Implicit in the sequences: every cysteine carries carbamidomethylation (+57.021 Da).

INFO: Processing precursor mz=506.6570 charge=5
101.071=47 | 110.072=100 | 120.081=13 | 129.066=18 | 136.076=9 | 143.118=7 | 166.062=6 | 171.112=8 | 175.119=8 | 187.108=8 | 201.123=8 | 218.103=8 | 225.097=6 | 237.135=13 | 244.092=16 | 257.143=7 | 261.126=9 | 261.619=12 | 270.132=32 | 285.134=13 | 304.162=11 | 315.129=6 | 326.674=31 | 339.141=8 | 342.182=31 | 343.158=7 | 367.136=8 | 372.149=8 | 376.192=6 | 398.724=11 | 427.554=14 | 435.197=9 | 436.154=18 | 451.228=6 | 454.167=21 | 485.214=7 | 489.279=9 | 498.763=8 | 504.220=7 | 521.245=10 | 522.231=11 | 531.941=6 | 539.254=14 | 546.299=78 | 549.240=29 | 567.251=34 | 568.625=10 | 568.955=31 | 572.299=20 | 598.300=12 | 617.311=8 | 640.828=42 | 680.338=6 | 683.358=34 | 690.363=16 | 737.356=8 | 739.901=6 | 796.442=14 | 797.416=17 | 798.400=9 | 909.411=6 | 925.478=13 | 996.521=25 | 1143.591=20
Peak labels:
mz,ion
175.119,y1 +R
376.192,y3 +NS
489.279,y4 +L
546.299,y5 +G
683.358,y6 +H
342.182,y6²⁺
796.442,y7 +L
398.724,y7²⁺
925.478,y8 +E
996.521,y9 +A
498.763,y9²⁺
1143.591,y10 +F
572.299,y10²⁺
640.828,y11²⁺ +H
427.554,y11³⁺
690.363,y12²⁺ +V
739.901,y13²⁺ +V
797.416,y14²⁺ +D
531.941,y14³⁺
617.311,y17³⁺ +GAQ
367.136,b4
454.167,b5 +S
567.251,b6 +I
680.338,b7 +L
737.356,b8 +G
436.154,b5-H2O
549.240,b6-H2O
339.141,a4
539.254,a6
129.066,internal GA
143.118,internal LG-CO
171.112,internal LG
201.123,internal SI
225.097,internal HS
237.135,internal VH
244.092,internal QD
285.134,internal HF
315.129,internal AQD
343.158,internal QDV
372.149,internal GAQD
451.228,internal DVVH
485.214,internal HFAE
101.071,Q immonium
110.072,H immonium
120.081,F immonium
Possible identities:
#1 GGDHSILGAQDVVHFAELHGLNSR (prob. 99%)
Elemental formula: C109H169N35O35 | Error: -1.3 ppm | Explained intensity: 77% | Bond coverage: 18 of 23 | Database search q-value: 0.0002 | Precursor neutral mass: 2528.249 Da | Order not shown by the fragments: G1-H4, A9-Q10, N22-S23

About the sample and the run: Proteins were subjected to digestion with trypsin. The instrument in this experiment was Q Exactive HF; ions were fragmented by HCD.